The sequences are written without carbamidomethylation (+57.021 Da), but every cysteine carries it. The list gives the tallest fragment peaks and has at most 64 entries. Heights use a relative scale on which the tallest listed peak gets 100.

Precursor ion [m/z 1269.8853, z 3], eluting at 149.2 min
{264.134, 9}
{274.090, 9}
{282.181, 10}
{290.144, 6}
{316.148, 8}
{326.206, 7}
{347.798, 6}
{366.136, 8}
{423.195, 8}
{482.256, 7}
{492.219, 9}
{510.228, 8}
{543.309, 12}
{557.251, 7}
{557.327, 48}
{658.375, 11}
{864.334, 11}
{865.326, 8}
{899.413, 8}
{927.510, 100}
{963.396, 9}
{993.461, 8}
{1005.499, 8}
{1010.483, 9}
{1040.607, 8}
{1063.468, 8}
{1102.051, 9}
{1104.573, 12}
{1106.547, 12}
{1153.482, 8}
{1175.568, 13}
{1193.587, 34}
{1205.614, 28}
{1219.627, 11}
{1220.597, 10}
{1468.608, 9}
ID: GHDLSPLASDILTNTS[Phospho]GS[Phospho]M[Oxidation]DEGDDYLPATTPALEK
Certainty: 20%
Alternative assignments: GHDLSPLASDILTNT[Phospho]S[Phospho]GSM[Oxidation]DEGDDYLPATTPALEK [10%]; GHDLSPLASDILTNT[Phospho]SGS[Phospho]M[Oxidation]DEGDDYLPATTPALEK [10%]; GHDLSPLASDILTNTS[Phospho]GSM[Oxidation]DEGDDY[Phospho]LPATTPALEK [10%]
Ions assigned, assuming the first: 282.181 internal PLA, 316.148 internal DLS, 423.195 b4, 492.219 b5-H2O, 510.228 b5, 557.327 y5, 658.375 y6, 927.510 y9, 993.461 b10, 1106.547 b11, 1219.627 b12

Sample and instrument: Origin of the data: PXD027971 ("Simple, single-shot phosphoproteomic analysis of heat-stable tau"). The study covers Macaca mulatta and Rattus norvegicus. Proteolytic enzyme: trypsin. Instrument used: Q Exactive.